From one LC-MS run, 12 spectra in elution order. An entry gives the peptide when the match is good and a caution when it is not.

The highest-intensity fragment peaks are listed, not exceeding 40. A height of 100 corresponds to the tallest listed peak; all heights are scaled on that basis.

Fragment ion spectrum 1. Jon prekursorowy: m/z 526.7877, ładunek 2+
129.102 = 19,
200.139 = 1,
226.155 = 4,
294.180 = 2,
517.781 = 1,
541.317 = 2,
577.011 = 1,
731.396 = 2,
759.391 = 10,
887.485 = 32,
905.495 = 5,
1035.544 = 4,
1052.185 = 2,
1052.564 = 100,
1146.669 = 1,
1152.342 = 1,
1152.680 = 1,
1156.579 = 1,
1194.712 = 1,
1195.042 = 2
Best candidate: GQRAKSMKF (0.90)
Modifications: none
Bond coverage: 3 of 8
Explained peaks:
129.102 = 19 "none",
200.139 = 1 "none",
226.155 = 4 "none",
294.180 = 2 "y(2)",
517.781 = 1 "prec-18^2+",
541.317 = 2 "b(5)",
577.011 = 1 "none",
731.396 = 2 "a(7)",
759.391 = 10 "b(7)",
887.485 = 32 "b(8)",
905.495 = 5 "none",
1035.544 = 4 "none",
1052.185 = 2 "none",
1052.564 = 100 "prec",
1146.669 = 1 "none",
1152.342 = 1 "none",
1152.680 = 1 "none",
1156.579 = 1 "none",
1194.712 = 1 "none",
1195.042 = 2 "none"

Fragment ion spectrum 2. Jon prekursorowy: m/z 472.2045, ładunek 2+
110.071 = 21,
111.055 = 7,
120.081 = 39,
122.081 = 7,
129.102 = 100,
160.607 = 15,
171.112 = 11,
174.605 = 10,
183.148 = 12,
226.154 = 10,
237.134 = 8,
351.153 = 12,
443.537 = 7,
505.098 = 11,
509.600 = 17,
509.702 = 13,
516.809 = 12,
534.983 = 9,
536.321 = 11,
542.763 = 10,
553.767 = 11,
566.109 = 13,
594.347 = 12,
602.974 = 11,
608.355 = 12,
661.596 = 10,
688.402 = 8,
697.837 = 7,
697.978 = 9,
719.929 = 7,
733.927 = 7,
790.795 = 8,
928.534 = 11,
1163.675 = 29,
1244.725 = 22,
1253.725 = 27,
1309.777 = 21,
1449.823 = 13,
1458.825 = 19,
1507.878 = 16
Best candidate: unassigned

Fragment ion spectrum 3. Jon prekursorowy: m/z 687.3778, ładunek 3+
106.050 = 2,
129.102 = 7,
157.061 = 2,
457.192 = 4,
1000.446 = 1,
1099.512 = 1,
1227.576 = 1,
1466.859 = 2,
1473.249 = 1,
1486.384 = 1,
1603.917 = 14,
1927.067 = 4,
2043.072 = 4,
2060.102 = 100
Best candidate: IQRPPKIQVYSRHPPED (0.90)
Modifications: none
Bond coverage: 6 of 16
Explained peaks:
106.050 = 2 "none",
129.102 = 7 "none",
157.061 = 2 "none",
457.192 = 4 "y(4)",
1000.446 = 1 "y(8)",
1099.512 = 1 "y(9)",
1227.576 = 1 "y(10)",
1466.859 = 2 "b(12)",
1473.249 = 1 "none",
1486.384 = 1 "none",
1603.917 = 14 "b(13)",
1927.067 = 4 "b(16)",
2043.072 = 4 "none",
2060.102 = 100 "prec"

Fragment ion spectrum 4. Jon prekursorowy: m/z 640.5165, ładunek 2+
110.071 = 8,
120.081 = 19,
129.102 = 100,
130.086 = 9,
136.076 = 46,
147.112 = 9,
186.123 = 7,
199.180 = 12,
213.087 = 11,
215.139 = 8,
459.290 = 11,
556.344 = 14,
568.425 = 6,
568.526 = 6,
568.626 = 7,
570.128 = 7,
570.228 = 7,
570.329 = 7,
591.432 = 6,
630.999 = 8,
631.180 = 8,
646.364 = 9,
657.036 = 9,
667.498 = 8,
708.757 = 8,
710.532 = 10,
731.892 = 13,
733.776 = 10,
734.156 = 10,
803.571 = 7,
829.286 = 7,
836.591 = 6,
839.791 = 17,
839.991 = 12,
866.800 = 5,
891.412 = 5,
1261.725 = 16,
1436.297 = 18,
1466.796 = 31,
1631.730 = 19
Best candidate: not identified

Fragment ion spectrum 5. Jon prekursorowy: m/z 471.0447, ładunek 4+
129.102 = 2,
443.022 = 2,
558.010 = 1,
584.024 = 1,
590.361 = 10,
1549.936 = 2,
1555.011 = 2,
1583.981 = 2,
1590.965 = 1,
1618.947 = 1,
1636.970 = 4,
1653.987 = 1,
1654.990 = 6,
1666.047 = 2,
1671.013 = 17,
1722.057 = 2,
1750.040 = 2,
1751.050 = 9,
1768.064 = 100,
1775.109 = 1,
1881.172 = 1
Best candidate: IPSALRIAKKKRWNSI (0.90)
Modifications: none
Bond coverage: 4 of 15
Explained peaks:
129.102 = 2 "none",
443.022 = 2 "none",
558.010 = 1 "none",
584.024 = 1 "b(15)^3+",
590.361 = 10 "none",
1549.936 = 2 "none",
1555.011 = 2 "none",
1583.981 = 2 "y(13)",
1590.965 = 1 "none",
1618.947 = 1 "none",
1636.970 = 4 "none",
1653.987 = 1 "y(14)-17",
1654.990 = 6 "none",
1666.047 = 2 "none",
1671.013 = 17 "y(14)",
1722.057 = 2 "a(15)",
1750.040 = 2 "b(15)",
1751.050 = 9 "y(15)-17",
1768.064 = 100 "y(15)",
1775.109 = 1 "none",
1881.172 = 1 "none"

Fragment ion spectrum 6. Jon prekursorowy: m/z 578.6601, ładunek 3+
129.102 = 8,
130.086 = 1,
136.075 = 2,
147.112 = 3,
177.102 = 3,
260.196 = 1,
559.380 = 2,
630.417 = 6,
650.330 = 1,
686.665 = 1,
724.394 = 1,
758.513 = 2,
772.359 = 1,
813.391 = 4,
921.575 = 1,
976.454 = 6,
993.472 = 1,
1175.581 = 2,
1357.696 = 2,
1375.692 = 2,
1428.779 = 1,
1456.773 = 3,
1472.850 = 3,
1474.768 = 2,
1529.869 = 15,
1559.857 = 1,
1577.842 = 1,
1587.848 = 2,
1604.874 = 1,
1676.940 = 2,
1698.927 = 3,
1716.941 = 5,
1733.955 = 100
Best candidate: GFGPKYYYKATVVLK (0.99)
Modifications: none
Bond coverage: 11 of 14
Explained peaks:
129.102 = 8 "y(1)-18",
130.086 = 1 "y(1)-17",
136.075 = 2 "immonium Y",
147.112 = 3 "y(1)",
177.102 = 3 "a(2)",
260.196 = 1 "y(2)",
559.380 = 2 "y(5)",
630.417 = 6 "y(6)",
650.330 = 1 "b(6)",
686.665 = 1 "none",
724.394 = 1 "none",
758.513 = 2 "y(7)",
772.359 = 1 "none",
813.391 = 4 "b(7)",
921.575 = 1 "y(8)",
976.454 = 6 "b(8)",
993.472 = 1 "none",
1175.581 = 2 "b(10)",
1357.696 = 2 "b(12)-18",
1375.692 = 2 "b(12)",
1428.779 = 1 "none",
1456.773 = 3 "none",
1472.850 = 3 "y(12)",
1474.768 = 2 "b(13)",
1529.869 = 15 "y(13)",
1559.857 = 1 "a(14)",
1577.842 = 1 "none",
1587.848 = 2 "b(14)",
1604.874 = 1 "none",
1676.940 = 2 "y(14)",
1698.927 = 3 "none",
1716.941 = 5 "none",
1733.955 = 100 "prec"

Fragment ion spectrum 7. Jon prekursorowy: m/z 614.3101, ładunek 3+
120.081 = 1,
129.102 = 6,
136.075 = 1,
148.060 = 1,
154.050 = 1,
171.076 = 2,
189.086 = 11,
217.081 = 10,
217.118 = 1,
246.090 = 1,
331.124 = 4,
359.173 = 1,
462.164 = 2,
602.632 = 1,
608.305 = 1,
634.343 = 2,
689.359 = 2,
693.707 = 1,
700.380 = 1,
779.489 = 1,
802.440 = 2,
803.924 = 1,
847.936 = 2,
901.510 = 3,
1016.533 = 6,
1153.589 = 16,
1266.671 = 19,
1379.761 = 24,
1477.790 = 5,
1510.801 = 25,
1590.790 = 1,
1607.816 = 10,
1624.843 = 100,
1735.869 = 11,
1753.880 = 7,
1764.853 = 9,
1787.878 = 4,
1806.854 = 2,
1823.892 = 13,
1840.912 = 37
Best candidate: SENMIIHDVLQREKE (0.99)
Modifications: none
Bond coverage: 11 of 14
Explained peaks:
120.081 = 1 "none",
129.102 = 6 "none",
136.075 = 1 "none",
148.060 = 1 "y(1)",
154.050 = 1 "none",
171.076 = 2 "none",
189.086 = 11 "a(2)",
217.081 = 10 "b(2)",
217.118 = 1 "none",
246.090 = 1 "internal-NM",
331.124 = 4 "b(3)",
359.173 = 1 "internal-NMI",
462.164 = 2 "b(4)",
602.632 = 1 "none",
608.305 = 1 "prec-18^3+",
634.343 = 2 "none",
689.359 = 2 "y(5)",
693.707 = 1 "none",
700.380 = 1 "none",
779.489 = 1 "none",
802.440 = 2 "y(6)",
803.924 = 1 "y(13)-18^2+",
847.936 = 2 "none",
901.510 = 3 "y(7)",
1016.533 = 6 "y(8)",
1153.589 = 16 "y(9)",
1266.671 = 19 "y(10)",
1379.761 = 24 "y(11)",
1477.790 = 5 "none",
1510.801 = 25 "y(12)",
1590.790 = 1 "none",
1607.816 = 10 "y(13)-17",
1624.843 = 100 "y(13)",
1735.869 = 11 "y(14)-18",
1753.880 = 7 "y(14)",
1764.853 = 9 "none",
1787.878 = 4 "none",
1806.854 = 2 "none",
1823.892 = 13 "none",
1840.912 = 37 "prec"

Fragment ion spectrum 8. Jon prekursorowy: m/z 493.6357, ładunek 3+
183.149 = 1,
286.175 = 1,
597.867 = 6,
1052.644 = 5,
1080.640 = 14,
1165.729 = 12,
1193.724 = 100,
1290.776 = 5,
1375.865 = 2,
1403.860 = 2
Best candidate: VARHISRFILPIG (0.90)
Modifications: none
Bond coverage: 4 of 12
Explained peaks:
183.149 = 1 "none",
286.175 = 1 "y(3)",
597.867 = 6 "none",
1052.644 = 5 "a(9)",
1080.640 = 14 "b(9)",
1165.729 = 12 "a(10)",
1193.724 = 100 "b(10)",
1290.776 = 5 "b(11)",
1375.865 = 2 "a(12)",
1403.860 = 2 "b(12)"

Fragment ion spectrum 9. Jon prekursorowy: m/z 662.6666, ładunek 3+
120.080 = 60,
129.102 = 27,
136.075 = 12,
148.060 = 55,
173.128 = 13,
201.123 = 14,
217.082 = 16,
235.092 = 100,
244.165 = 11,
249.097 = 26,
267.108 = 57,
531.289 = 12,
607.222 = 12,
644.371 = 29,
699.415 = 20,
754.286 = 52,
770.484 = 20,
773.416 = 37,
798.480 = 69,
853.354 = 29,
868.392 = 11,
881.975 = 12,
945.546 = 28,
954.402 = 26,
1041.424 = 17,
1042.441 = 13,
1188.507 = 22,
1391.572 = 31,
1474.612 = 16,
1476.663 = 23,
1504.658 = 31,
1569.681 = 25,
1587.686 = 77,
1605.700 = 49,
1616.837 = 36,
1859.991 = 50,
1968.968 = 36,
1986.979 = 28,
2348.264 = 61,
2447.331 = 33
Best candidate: KDRVTVVFSTVFKDDDD (0.90)
Modifications: none
Bond coverage: 7 of 16
Explained peaks:
120.080 = 60 "immonium F",
129.102 = 27 "none",
136.075 = 12 "none",
148.060 = 55 "none",
173.128 = 13 "none",
201.123 = 14 "none",
217.082 = 16 "none",
235.092 = 100 "none",
244.165 = 11 "none",
249.097 = 26 "none",
267.108 = 57 "none",
531.289 = 12 "none",
607.222 = 12 "y(5)",
644.371 = 29 "none",
699.415 = 20 "b(6)",
754.286 = 52 "y(6)",
770.484 = 20 "a(7)",
773.416 = 37 "none",
798.480 = 69 "b(7)",
853.354 = 29 "y(7)",
868.392 = 11 "none",
881.975 = 12 "none",
945.546 = 28 "b(8)",
954.402 = 26 "y(8)",
1041.424 = 17 "y(9)",
1042.441 = 13 "none",
1188.507 = 22 "y(10)",
1391.572 = 31 "none",
1474.612 = 16 "none",
1476.663 = 23 "none",
1504.658 = 31 "none",
1569.681 = 25 "none",
1587.686 = 77 "none",
1605.700 = 49 "none",
1616.837 = 36 "none",
1859.991 = 50 "none",
1968.968 = 36 "none",
1986.979 = 28 "none",
2348.264 = 61 "none",
2447.331 = 33 "none"

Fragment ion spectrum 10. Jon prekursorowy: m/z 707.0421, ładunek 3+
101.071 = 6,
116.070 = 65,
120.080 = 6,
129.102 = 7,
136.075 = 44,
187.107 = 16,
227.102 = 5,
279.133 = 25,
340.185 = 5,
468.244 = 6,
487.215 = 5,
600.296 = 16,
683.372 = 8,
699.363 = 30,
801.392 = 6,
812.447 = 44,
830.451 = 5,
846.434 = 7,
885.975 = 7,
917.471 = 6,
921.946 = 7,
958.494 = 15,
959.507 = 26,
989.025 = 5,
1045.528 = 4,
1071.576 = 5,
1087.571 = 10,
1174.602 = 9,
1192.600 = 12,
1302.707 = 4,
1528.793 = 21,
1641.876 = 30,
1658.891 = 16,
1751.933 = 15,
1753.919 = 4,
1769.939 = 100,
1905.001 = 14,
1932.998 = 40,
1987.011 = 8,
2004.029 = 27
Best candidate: ADDGKIVIFQSKPEIQYAP (0.99)
Modifications: none
Bond coverage: 13 of 18
Explained peaks:
101.071 = 6 "immonium Q",
116.070 = 65 "y(1)",
120.080 = 6 "immonium F",
129.102 = 7 "none",
136.075 = 44 "immonium Y",
187.107 = 16 "y(2)",
227.102 = 5 "internal-PE",
279.133 = 25 "none",
340.185 = 5 "internal-PEI",
468.244 = 6 "internal-PEIQ",
487.215 = 5 "b(5)",
600.296 = 16 "b(6)",
683.372 = 8 "none",
699.363 = 30 "b(7)",
801.392 = 6 "none",
812.447 = 44 "b(8)",
830.451 = 5 "none",
846.434 = 7 "none",
885.975 = 7 "none",
917.471 = 6 "none",
921.946 = 7 "none",
958.494 = 15 "b(17)-17^2+",
959.507 = 26 "b(9)",
989.025 = 5 "none",
1045.528 = 4 "none",
1071.576 = 5 "none",
1087.571 = 10 "b(10)",
1174.602 = 9 "b(11)",
1192.600 = 12 "none",
1302.707 = 4 "b(12)",
1528.793 = 21 "b(14)",
1641.876 = 30 "b(15)",
1658.891 = 16 "none",
1751.933 = 15 "b(16)-18",
1753.919 = 4 "none",
1769.939 = 100 "b(16)",
1905.001 = 14 "a(17)",
1932.998 = 40 "b(17)",
1987.011 = 8 "b(18)-17",
2004.029 = 27 "b(18)"

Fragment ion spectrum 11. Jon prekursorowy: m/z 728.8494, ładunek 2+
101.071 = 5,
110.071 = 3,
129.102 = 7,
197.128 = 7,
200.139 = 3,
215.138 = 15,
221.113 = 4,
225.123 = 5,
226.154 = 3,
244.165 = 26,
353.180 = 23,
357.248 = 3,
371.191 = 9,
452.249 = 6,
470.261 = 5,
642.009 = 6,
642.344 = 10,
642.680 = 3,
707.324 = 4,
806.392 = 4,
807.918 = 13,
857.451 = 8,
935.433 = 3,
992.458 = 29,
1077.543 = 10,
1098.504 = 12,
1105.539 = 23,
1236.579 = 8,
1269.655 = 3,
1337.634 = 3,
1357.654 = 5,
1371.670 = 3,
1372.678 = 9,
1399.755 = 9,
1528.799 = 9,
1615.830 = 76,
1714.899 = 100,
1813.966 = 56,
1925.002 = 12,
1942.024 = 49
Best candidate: HDHFGIVEGLMTT (0.90)
Modifications: none
Bond coverage: 7 of 12
Explained peaks:
101.071 = 5 "none",
110.071 = 3 "immonium H",
129.102 = 7 "none",
197.128 = 7 "none",
200.139 = 3 "none",
215.138 = 15 "none",
221.113 = 4 "y(2)",
225.123 = 5 "none",
226.154 = 3 "none",
244.165 = 26 "none",
353.180 = 23 "none",
357.248 = 3 "none",
371.191 = 9 "none",
452.249 = 6 "none",
470.261 = 5 "none",
642.009 = 6 "none",
642.344 = 10 "none",
642.680 = 3 "none",
707.324 = 4 "b(6)",
806.392 = 4 "b(7)",
807.918 = 13 "none",
857.451 = 8 "none",
935.433 = 3 "b(8)",
992.458 = 29 "b(9)",
1077.543 = 10 "a(10)",
1098.504 = 12 "none",
1105.539 = 23 "b(10)",
1236.579 = 8 "b(11)",
1269.655 = 3 "none",
1337.634 = 3 "b(12)",
1357.654 = 5 "none",
1371.670 = 3 "none",
1372.678 = 9 "none",
1399.755 = 9 "none",
1528.799 = 9 "none",
1615.830 = 76 "none",
1714.899 = 100 "none",
1813.966 = 56 "none",
1925.002 = 12 "none",
1942.024 = 49 "none"

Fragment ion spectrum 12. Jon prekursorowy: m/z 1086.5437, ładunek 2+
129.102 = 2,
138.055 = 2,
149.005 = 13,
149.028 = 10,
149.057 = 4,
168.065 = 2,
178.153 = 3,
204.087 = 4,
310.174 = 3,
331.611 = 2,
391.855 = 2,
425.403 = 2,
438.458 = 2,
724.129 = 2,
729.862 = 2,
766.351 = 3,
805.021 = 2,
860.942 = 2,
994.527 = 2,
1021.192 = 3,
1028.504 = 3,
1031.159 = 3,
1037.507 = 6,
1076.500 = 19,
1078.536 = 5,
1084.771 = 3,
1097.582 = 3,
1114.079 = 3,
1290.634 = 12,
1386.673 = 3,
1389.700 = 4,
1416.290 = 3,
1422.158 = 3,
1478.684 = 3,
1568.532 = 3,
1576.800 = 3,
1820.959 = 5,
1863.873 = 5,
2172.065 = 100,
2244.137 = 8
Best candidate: VPTGQNWVTIPREQLTMSD (0.60)
Explained peaks:
129.102 = 2 "none",
138.055 = 2 "none",
149.005 = 13 "none",
149.028 = 10 "none",
149.057 = 4 "none",
168.065 = 2 "none",
178.153 = 3 "none",
204.087 = 4 "none",
310.174 = 3 "none",
331.611 = 2 "none",
391.855 = 2 "none",
425.403 = 2 "none",
438.458 = 2 "none",
724.129 = 2 "none",
729.862 = 2 "none",
766.351 = 3 "b(7)-17",
805.021 = 2 "none",
860.942 = 2 "none",
994.527 = 2 "none",
1021.192 = 3 "none",
1028.504 = 3 "y(18)-17^2+",
1031.159 = 3 "none",
1037.507 = 6 "none",
1076.500 = 19 "y(9)",
1078.536 = 5 "none",
1084.771 = 3 "none",
1097.582 = 3 "none",
1114.079 = 3 "none",
1290.634 = 12 "y(11)",
1386.673 = 3 "none",
1389.700 = 4 "y(12)",
1416.290 = 3 "none",
1422.158 = 3 "none",
1478.684 = 3 "none",
1568.532 = 3 "none",
1576.800 = 3 "none",
1820.959 = 5 "b(16)",
1863.873 = 5 "none",
2172.065 = 100 "prec",
2244.137 = 8 "none"

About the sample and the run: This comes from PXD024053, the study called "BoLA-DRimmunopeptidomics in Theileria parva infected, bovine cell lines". Source species: Bos taurus. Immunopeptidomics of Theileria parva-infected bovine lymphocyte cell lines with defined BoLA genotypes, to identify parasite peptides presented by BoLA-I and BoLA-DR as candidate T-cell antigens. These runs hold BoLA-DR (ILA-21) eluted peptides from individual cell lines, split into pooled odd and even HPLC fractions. No protease was used to prepare these peptides.